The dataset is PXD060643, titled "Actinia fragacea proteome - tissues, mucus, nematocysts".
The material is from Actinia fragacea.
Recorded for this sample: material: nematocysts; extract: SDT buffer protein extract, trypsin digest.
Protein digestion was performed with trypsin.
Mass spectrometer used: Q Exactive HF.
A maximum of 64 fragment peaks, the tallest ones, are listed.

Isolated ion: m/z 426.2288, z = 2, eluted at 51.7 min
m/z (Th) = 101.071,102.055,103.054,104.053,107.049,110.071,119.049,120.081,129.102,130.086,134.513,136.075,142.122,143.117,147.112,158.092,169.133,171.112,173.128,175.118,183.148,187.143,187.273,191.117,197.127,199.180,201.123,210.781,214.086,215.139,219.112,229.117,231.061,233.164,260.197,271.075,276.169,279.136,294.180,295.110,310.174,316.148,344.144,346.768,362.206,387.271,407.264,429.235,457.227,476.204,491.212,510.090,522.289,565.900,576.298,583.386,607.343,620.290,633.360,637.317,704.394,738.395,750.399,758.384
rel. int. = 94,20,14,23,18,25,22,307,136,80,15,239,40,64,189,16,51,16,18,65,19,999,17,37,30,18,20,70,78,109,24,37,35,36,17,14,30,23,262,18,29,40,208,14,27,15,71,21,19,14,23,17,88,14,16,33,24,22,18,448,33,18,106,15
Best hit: TLDDLFK
Confidence: 99%
PTMs: none; Mass error: -0.7 ppm; Explained intensity: 69%; Backbone bonds with an ion: 6 of 6; Protein: procollagen-proline 3-dioxygenase (LOC116308765, A0A6P8J5V7); Measured neutral mass: 850.443 Da; Order not shown by the fragments: none
Fragment ions:
- y1, 147.112
- y2, 294.180
- y3, 407.264
- y4, 522.289
- y5, 637.317
- y6, 750.399
- b2, 215.139
- y1-H2O, 129.102
- y1-NH3, 130.086
- y2-H2O, 276.169
- y5-NH3, 620.290
- b2-H2O, 197.127
- a2, 187.143
- int LD-CO, 201.123
- int LD, 229.117
- int DD, 231.061
- int LDD, 344.144
- int LDDL, 457.227
- int DDLF, 491.212
- Imm-F, 120.081